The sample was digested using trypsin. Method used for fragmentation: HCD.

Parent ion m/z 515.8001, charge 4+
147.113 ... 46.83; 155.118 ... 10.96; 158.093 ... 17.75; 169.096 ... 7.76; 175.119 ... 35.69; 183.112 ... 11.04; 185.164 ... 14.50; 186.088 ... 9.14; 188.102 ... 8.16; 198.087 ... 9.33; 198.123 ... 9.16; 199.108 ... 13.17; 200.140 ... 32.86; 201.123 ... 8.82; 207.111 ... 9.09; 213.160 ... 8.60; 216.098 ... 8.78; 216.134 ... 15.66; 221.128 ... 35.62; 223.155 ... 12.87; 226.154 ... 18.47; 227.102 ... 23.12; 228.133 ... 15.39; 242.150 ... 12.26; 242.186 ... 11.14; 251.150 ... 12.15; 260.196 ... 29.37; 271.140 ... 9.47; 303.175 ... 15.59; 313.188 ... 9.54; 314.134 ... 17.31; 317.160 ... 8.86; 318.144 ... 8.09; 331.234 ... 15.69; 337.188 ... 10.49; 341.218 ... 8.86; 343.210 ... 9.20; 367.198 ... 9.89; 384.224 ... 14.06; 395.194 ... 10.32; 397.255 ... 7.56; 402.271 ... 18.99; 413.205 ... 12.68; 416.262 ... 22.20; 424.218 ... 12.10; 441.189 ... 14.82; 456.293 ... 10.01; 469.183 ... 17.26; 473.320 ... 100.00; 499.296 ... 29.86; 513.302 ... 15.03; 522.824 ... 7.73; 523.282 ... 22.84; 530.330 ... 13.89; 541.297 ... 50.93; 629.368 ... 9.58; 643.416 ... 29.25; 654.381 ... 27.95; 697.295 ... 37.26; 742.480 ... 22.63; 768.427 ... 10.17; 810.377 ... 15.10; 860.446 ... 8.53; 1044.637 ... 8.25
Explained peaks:
m/z 541.297: b5
m/z 147.113: y1
m/z 260.196: y2
m/z 643.416: y6
m/z 654.381: b6
m/z 523.282: b5-18
m/z 742.480: y7
m/z 402.271: y4
m/z 226.154: b2
m/z 314.134: int PES
m/z 331.234: y3
m/z 513.302: y5-17
m/z 384.224: int LQAA
m/z 530.330: y5
m/z 413.205: int PESV
m/z 424.218: b4-18
m/z 242.186: y2-18
m/z 337.188: b3-18
m/z 768.427: b7
m/z 313.188: int LQA
m/z 271.140: int QAA
m/z 341.218: int VLQ
m/z 1044.637: y10
m/z 169.096: b3-18^2
m/z 522.824: y10^2
Best candidate: KPESVLNTFSSKVLQAALK (confidence 99%)
Modified residues: none; Calculated monoisotopic mass: 2059.1677 Da; Mass error: +1.7 ppm; Bond coverage: 12 of 18; Residues the ladder does not order: K1-P2, E3-V5, T8-F9, S10-K12